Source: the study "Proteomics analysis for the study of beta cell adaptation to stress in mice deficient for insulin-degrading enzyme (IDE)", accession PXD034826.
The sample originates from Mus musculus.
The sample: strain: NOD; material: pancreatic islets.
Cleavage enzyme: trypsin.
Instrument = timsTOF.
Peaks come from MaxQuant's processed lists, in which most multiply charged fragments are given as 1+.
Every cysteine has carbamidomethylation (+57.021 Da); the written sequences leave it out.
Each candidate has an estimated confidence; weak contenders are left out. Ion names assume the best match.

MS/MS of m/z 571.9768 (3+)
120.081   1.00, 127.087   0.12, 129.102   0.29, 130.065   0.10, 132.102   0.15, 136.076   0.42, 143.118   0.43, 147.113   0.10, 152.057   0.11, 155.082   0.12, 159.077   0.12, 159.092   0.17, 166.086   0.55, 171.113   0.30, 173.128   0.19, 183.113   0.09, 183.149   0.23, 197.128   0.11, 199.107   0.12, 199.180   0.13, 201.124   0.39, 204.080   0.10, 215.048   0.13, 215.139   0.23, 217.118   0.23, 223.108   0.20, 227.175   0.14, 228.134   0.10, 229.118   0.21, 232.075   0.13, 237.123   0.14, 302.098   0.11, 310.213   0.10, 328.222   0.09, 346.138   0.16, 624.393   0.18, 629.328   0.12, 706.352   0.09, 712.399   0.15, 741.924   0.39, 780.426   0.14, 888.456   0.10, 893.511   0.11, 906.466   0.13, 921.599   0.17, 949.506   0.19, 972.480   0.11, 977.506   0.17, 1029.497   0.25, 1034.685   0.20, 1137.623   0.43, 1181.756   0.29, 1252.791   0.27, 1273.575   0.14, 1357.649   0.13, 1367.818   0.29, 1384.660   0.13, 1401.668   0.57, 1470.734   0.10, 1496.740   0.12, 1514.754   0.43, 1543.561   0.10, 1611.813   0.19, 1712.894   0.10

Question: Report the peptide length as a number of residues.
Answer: It contains 15 residues.

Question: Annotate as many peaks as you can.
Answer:
* 624.393 = y(5)
* 921.599 = y(8) +ALL
* 1034.685 = y(9) +I
* 1181.756 = y(10) +F
* 1252.791 = y(11) +A
* 1367.818 = y(12) +D
* 741.924 = y(13)++ +D
* 232.075 = b(2) +AC
* 204.080 = a(2)
* 302.098 = int(DDA)
* 310.213 = int(LPV)
* 120.081 = immonium F

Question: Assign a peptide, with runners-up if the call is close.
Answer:
#1 ACDDAFIALLPVRPR, 99%